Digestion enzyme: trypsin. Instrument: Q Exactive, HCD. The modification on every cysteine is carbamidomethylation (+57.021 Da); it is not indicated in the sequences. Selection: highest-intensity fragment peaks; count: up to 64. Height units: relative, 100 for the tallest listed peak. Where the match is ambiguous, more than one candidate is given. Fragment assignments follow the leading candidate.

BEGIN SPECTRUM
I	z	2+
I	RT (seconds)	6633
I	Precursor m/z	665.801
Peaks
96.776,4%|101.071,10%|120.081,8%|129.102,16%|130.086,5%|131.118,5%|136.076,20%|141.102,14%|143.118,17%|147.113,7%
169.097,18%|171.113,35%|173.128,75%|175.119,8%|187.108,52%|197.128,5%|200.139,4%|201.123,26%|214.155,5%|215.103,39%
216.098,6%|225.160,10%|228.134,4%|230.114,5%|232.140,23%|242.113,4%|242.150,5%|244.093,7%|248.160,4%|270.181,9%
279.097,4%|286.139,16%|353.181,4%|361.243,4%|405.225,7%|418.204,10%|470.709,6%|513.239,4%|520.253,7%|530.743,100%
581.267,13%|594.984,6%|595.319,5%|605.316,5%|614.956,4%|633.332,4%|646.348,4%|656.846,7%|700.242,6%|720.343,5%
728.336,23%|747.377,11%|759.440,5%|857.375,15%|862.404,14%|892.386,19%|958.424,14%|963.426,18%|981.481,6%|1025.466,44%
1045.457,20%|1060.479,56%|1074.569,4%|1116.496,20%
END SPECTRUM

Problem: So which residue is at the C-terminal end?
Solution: Arginine, symbol R.

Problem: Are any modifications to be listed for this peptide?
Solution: No.

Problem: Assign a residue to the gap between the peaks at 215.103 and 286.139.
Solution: Delta = 71.036; match: alanine (A) (residue mass 71.037).

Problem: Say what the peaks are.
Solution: y1 175.119; y2 232.140; y4 418.204; y5 581.267; y6 728.336; y7 857.375; y8 958.424; y9 1045.457; y10 1116.496; b2 215.103; b3 286.139; y8-H2O^2+ 470.709; a2 187.108; internal-ADG 244.093; immonium F 120.081; immonium Y 136.076

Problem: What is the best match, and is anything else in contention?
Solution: DVASTEFYADGR, secure, 99%